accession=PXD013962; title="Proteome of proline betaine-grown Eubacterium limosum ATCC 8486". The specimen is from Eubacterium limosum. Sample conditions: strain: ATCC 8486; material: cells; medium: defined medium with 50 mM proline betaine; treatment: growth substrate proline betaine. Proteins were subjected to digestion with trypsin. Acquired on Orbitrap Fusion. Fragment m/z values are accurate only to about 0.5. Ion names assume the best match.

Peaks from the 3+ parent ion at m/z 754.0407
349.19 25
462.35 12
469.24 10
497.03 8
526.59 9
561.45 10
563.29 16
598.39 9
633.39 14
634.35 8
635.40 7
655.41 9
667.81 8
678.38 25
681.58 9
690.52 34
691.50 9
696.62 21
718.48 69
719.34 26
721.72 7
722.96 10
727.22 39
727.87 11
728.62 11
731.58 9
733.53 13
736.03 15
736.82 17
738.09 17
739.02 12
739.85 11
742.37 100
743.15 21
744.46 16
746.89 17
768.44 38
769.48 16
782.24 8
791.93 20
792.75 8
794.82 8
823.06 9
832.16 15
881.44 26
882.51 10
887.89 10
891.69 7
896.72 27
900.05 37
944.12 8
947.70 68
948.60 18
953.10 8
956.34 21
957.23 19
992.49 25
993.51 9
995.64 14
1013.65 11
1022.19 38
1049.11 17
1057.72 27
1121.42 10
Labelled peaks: 349.19 -> y3 +MAK | 462.35 -> y4 +L | 563.29 -> y5 +T | 678.38 -> y6 +D | 992.49 -> y9 +DQA | 497.03 -> y9^2 | 633.39 -> y12^2 +GSE | 690.52 -> y13^2 +N | 746.89 -> y14^2 +L | 832.16 -> y16^2 +GI | 896.72 -> y17^2 +E | 953.10 -> y18^2 +I | 469.24 -> b4 | 598.39 -> b5 +E | 655.41 -> b6 +G | 768.44 -> b7 +I | 881.44 -> b8 +L | 995.64 -> b9 +N | 791.93 -> b15^2 | 900.05 -> b17^2 +DT | 1022.19 -> b19^2 +LM | 947.70 -> b18-H2O^2 | 561.45 -> y10^2 or b11-H2O^2 | 1057.72 -> b20^2 or y20-H2O^2 | 769.48 -> b7 iso1 | 882.51 -> b8 iso1 | 993.51 -> y9 iso1
Ranking:
  QNIIEGILNGSEDQADTLMAK | very strong
Precursor error: -2.2 ppm; Intensity explained: 47%; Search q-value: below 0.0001; Measured neutral mass: 2259.100 Da